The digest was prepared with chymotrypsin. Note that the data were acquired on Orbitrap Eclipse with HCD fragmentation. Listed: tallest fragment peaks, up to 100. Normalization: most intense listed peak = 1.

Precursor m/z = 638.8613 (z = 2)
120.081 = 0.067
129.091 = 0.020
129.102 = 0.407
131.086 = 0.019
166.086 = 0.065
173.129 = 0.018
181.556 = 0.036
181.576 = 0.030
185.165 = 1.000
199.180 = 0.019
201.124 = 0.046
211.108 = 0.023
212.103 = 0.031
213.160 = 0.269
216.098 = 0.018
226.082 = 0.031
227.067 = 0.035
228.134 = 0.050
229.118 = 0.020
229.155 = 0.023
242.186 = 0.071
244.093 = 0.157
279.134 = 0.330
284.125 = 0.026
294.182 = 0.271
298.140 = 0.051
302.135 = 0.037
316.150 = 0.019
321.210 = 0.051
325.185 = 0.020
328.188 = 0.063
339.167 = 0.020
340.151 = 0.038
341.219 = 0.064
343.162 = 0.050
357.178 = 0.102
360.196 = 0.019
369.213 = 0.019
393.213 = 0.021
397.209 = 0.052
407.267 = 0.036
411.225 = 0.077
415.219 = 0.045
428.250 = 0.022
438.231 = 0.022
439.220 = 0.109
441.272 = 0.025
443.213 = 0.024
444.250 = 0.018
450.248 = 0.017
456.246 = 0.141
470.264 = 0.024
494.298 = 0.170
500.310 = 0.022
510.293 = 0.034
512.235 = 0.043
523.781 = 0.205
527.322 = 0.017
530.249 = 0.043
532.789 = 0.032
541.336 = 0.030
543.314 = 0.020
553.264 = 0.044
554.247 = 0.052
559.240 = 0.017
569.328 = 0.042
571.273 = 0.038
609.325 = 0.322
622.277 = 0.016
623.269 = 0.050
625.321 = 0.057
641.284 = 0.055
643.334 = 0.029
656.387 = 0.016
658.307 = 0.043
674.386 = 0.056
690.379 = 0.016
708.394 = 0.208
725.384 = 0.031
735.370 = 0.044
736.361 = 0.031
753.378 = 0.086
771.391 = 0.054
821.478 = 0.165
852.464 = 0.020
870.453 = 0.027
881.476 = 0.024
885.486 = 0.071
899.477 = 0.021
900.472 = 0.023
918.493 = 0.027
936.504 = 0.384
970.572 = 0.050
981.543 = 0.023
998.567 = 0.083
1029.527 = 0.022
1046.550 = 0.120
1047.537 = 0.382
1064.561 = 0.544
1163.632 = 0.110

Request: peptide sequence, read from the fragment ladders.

The uncharged mass of the precursor at m/z 638.8613 (2+) is 1275.708 Da.

Start at 19.018 (water plus a proton) and follow the y series from the C-terminus:
y1 166.086: +147.068 = F
y2 294.182: +128.096 = K
y3 407.267: +113.085 = L/I
y4 494.298: +87.031 = S
y5 609.325: +115.027 = D
y6 708.394: +99.069 = V
y7 821.478: +113.084 = L/I
y8 936.504: +115.026 = D
y9 1064.561: +128.057 = Q
y10 1163.632: +99.071 = V
Final y -> MH+: 113.08 = L/I

b fragments, read from the N-terminus, starting with one proton (1.007):
b2 213.160: +212.153 = a gap (could be L/I + V, in either order)
b3 341.219: +128.059 = Q
b4 456.246: +115.027 = D
b5 569.328: +113.082 = L/I
b 870.453: +301.125 = a gap (could be D + W, in either order)
Gap between the last b ion and the whole peptide (MH+, less water): 388.25 = residues not identified by this step

matched_peptide = LVQDLVDSLKF; calculated_mass = 1275.707 Da. The ladders do not distinguish L from I.

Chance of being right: 0.99
Assigned peaks: y1 = 166.086; y2 = 294.182; y3 = 407.267; y4 = 494.298; y5 = 609.325; y6 = 708.394; y7 = 821.478; y8 = 936.504; y9 = 1064.561; y9++ = 532.789; y10 = 1163.632; b2 = 213.160; b3 = 341.219; b4 = 456.246; b5 = 569.328; b8 = 870.453; y6-H2O = 690.379; y8-H2O = 918.493; y9-H2O = 1046.550; y9-NH3 = 1047.537; y9-H2O++ = 523.781; b4-H2O = 438.231; b4-NH3 = 439.220; a2 = 185.165; a4 = 428.250; a5 = 541.336; int. SL-CO = 173.129; int. SL = 201.124; int. QD-CO = 216.098; int. VQ = 228.134; int. DL = 229.118; int. LK = 242.186; int. QD = 244.093; int. VDS-H2O = 284.125; int. DSL-H2O = 298.140; int. VDS = 302.135; int. DSL = 316.150; int. DLV = 328.188; int. VQD = 343.162; int. QDL = 357.178; int. LVDS = 415.219; int. DLVD = 443.213; imm. F = 120.081